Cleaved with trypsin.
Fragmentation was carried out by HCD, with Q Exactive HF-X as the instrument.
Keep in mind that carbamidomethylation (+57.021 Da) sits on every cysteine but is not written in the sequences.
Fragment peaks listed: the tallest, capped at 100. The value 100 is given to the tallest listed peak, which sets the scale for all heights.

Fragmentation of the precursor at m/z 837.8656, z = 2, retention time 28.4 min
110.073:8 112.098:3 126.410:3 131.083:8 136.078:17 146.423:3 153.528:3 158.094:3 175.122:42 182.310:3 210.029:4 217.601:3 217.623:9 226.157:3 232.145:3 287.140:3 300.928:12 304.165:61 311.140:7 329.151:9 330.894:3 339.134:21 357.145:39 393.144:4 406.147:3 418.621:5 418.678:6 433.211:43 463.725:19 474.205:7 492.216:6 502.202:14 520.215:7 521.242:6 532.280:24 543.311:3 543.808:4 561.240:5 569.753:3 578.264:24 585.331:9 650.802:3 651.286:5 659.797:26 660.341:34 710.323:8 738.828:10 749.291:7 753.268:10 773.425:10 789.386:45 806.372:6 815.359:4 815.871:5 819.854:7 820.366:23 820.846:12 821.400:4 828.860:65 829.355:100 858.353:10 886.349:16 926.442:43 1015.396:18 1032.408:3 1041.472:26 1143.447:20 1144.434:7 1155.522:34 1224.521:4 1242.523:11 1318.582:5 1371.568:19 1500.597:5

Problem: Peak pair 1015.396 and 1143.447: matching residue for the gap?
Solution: The spacing of 128.051 matches glutamine (Q), whose residue mass is 128.059.

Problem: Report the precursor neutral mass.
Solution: 1673.717 Da = 2 × (m/z − 1.00728).

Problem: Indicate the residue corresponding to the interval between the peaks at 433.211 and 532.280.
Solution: The separation is 99.069, consistent with valine (V) at residue mass 99.068.

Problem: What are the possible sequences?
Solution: [Gln->pyro-Glu]-QSGTYNDHEQVEER
Estimated confidence: very high, 99%

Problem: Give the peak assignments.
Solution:
- Imm-H, 110.07
- Imm-Y, 136.08
- y(1)-NH3, 158.09
- y(1), 175.12
- y(2)-NH3, 287.14
- y(2), 304.17
- a(4), 329.15
- b(4)-H2O, 339.13
- b(4), 357.15
- int YND, 393.14
- y(3), 433.21
- y(7)²⁺, 463.73
- a(5), 492.22
- b(5)-H2O, 502.20
- b(5), 520.22
- y(8)²⁺, 521.24
- y(4), 532.28
- y(9)-NH3²⁺, 569.75
- y(9)²⁺, 578.26
- y(10)-NH3²⁺, 651.29
- y(10)²⁺, 659.80
- y(5), 660.34
- y(11)²⁺, 710.32
- y(12)²⁺, 738.83
- b(7), 749.29
- y(6), 789.39
- precursor-H2O²⁺, 828.86
- precursor-NH3²⁺, 829.36
- a(8), 858.35
- b(8), 886.35
- y(7), 926.44
- b(9), 1015.40
- y(8), 1041.47
- b(10), 1143.45
- y(9), 1155.52
- b(11)-H2O, 1224.52
- b(11), 1242.52
- y(10), 1318.58
- b(12), 1371.57
- b(13), 1500.60

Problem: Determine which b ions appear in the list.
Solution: b4, b5, b7, b8, b9, b10, b11, b12 and b13.

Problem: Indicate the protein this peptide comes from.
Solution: Large ribosomal subunit assembly factor BipA (typA, A0A1D2L7H3, Brochothrix thermosphacta), residues 30 to 43.